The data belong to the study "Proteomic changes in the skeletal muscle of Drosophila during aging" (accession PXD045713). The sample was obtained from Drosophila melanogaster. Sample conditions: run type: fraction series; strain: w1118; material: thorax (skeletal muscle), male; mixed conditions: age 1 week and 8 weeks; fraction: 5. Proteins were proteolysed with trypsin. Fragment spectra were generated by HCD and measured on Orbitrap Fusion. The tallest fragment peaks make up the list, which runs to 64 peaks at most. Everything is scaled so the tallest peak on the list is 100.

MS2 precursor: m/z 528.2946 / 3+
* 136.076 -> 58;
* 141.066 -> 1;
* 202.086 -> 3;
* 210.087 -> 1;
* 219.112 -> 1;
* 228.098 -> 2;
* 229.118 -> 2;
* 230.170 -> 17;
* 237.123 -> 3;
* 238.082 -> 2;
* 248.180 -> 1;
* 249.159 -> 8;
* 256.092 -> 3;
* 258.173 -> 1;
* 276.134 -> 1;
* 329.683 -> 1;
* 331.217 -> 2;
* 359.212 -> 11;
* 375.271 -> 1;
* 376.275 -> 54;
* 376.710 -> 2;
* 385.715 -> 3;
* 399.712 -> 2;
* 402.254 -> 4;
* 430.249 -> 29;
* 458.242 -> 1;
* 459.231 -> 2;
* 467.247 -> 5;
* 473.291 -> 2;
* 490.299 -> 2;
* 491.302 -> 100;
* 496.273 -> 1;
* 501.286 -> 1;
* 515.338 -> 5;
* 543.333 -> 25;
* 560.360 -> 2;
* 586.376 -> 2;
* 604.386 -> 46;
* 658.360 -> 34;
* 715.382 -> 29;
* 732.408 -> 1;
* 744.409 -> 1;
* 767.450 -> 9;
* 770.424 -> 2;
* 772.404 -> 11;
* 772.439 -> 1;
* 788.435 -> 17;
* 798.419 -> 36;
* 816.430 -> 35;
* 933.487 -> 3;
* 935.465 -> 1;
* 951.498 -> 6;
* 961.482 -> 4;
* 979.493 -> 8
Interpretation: (+229.16)-EAIDGTYIDK(+229.16), firm
Modified residues: a TMT 6/10/11-plex tag on the N-terminus and a TMT 6/10/11-plex tag on K10; Precursor error: -2.3 ppm; Matched intensity: 88%; Bonds covered: 9 of 9; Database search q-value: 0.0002; Observed mass: 1581.862 Da
Fragment assignments: [(136.076, "imm. Y"), (229.118, "int ID"), (230.170, "tag ion"), (331.217, "a1"), (359.212, "b1"), (376.275, "y1"), (402.254, "a2"), (430.249, "b2"), (473.291, "y2-H2O"), (491.302, "y2"), (515.338, "a3"), (543.333, "b3"), (586.376, "y3-H2O"), (604.386, "y3"), (658.360, "b4"), (715.382, "b5"), (767.450, "y4"), (788.435, "a6"), (798.419, "b6-H2O"), (816.430, "b6"), (951.498, "a7"), (961.482, "b7-H2O"), (979.493, "b7")]